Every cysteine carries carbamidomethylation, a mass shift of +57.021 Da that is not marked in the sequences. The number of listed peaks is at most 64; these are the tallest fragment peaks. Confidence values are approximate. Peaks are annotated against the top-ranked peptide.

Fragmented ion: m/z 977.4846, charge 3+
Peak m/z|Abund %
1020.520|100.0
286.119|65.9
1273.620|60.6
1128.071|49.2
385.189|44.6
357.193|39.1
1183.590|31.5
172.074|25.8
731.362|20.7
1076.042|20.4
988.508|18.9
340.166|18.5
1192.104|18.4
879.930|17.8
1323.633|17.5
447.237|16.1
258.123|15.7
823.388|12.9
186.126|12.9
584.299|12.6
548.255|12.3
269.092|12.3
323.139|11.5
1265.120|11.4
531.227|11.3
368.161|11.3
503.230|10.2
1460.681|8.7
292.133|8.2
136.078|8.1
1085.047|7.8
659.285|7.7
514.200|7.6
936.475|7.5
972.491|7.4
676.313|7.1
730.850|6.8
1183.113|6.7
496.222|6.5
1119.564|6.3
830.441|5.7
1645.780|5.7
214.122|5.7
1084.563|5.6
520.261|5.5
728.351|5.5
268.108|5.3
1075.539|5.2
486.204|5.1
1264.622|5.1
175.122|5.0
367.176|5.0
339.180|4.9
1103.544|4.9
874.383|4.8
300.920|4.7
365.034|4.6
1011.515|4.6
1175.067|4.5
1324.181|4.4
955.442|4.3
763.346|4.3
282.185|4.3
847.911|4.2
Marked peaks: y1 +R at 175.122 | y4 +GNT at 447.237 | y5 +H at 584.299 | y6 +F at 731.362 | y7 +V at 830.441 | y9 +SA at 988.508 | y10 +D at 1103.544 | y12 +GY at 1323.633 | y13 +H at 1460.681 | y13²⁺ at 730.850 | y15 +GQ at 1645.780 | y15²⁺ at 823.388 | y16²⁺ +L at 879.930 | y17²⁺ +I at 936.475 | y19²⁺ +PA at 1020.520 | y20²⁺ +Q at 1084.563 | y21²⁺ +S at 1128.071 | y22²⁺ +Q at 1192.104 | y23²⁺ +Y at 1273.620 | b2 +GN at 172.074 | b3 +N at 286.119 | b4 +V at 385.189 | b5 +Y at 548.255 | b6 +Q at 676.313 | b7 +S at 763.346 | y19-H2O²⁺ at 1011.515 | y20-H2O²⁺ at 1075.539 | y20-NH3²⁺ at 1076.042 | y21-NH3²⁺ at 1119.564 | y22-NH3²⁺ at 1183.590 | y23-H2O²⁺ at 1264.622 | y23-NH3²⁺ at 1265.120 | b3-H2O at 268.108 | b3-NH3 at 269.092 | b4-H2O at 367.176 | b4-NH3 at 368.161 | b5-NH3 at 531.227 | b6-NH3 at 659.285 | b8-NH3 at 874.383 | a3 at 258.123 | a4 at 357.193 | a5 at 520.261 | int NV-CO at 186.126 | int NV at 214.122 | int PAI at 282.185 | int YQ at 292.133 | immonium Y at 136.078
Call: GNNVYQSQPAILGQHGYDSAVFHGNTR (confident, 99%)
Monoisotopic mass: 2929.3856 Da
Cleavages seen: 19 of 26
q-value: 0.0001
Taxon: Brochothrix thermosphacta
Order taken from the database: G1-N2, P9-A10, G13-Q14, G16-Y17, S19-A20, G24-T26

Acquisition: Conditions of this sample: material: bacterial cells; medium: meat simulation medium; time: exponential growth phase. Enzyme used for proteolysis: trypsin. Instrument: Q Exactive HF-X, HCD.